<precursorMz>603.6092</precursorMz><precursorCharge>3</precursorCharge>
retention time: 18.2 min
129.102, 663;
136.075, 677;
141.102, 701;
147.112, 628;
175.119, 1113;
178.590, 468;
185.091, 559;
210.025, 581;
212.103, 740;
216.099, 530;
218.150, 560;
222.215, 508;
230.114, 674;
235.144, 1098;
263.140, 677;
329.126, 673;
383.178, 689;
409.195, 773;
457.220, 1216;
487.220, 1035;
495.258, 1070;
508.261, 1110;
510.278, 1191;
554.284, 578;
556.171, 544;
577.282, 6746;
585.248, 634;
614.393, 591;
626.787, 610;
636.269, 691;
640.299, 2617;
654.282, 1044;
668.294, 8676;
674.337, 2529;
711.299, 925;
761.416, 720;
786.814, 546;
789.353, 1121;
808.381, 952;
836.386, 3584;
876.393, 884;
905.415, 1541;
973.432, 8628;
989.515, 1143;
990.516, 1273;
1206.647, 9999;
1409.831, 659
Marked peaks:
263.14,y_2 +PF
457.22,y_4 +HG
789.35,y_8
876.39,y_9 +S
973.43,y_10 +P
487.22,y_10(2+)
409.20,b_3 +RHD
508.26,b_4 +V
668.29,b_5 +C(+57.02)
383.18,b_6(2+) +P
836.39,b_7 +A
640.30,a_5
329.13,int(C(+57.02)PA)
Ranking: {"RHDVC(+57.02)PAPSSSASHGPF": "99%"}
Calculated monoisotopic mass: 1807.8060 Da
Precursor error: -0.1 ppm
Bonds covered: 9 of 16
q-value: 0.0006
Measured neutral mass: 1807.806 Da
Stretches of unproven order: R1-D3, S10-S13, H14-G15, P16-F17

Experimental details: Peptides were produced with trypsin as the protease. The measurements were made on Q Exactive Plus.